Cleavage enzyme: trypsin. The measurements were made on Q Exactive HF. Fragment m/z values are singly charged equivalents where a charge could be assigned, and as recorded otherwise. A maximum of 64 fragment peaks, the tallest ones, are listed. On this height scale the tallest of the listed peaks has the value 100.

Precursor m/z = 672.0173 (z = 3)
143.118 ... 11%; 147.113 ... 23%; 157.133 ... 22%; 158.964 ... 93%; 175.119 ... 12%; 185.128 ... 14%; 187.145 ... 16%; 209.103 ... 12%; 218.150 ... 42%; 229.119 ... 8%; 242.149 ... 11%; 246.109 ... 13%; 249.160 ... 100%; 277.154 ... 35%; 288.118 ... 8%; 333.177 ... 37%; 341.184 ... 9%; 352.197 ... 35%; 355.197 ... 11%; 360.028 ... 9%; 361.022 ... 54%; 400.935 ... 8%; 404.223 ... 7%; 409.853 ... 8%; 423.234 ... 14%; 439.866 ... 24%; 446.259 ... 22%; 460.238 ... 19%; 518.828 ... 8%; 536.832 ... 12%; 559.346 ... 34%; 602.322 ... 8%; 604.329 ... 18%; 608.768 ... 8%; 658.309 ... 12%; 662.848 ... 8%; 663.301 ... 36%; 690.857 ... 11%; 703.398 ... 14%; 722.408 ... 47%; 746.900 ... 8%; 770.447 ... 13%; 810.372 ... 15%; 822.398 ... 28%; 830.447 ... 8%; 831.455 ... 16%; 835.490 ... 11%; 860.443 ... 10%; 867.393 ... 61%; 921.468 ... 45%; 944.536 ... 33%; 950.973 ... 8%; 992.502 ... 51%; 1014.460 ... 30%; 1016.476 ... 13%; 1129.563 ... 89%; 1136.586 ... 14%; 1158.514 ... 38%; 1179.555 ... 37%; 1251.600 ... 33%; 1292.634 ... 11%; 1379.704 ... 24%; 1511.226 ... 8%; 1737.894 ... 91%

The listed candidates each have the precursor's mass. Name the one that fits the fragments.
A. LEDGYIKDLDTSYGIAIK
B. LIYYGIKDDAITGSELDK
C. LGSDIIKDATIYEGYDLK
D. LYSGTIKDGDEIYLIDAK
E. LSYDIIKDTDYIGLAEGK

Which one? D, LYSGTIKDGDEIYLIDAK. For the b and y ions, the match counts are 2 for A, 2 for B, 2 for C, 16 for D and 3 for E.

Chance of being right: 99%
Peak identities: y1 (147.113); y2 (218.150); y3 (333.177); y4 (446.259); y5 (559.346); y6 (722.408); y7 (835.490); y10 (1136.586); y11 (1251.600); y12 (1379.704); y13^2+ (746.900); y16 (1737.894); y17^2+ (950.973); b2 (277.154); b11 (1179.555); b12 (1292.634); b8-H2O (860.443); a2 (249.160); int. SGT (246.109)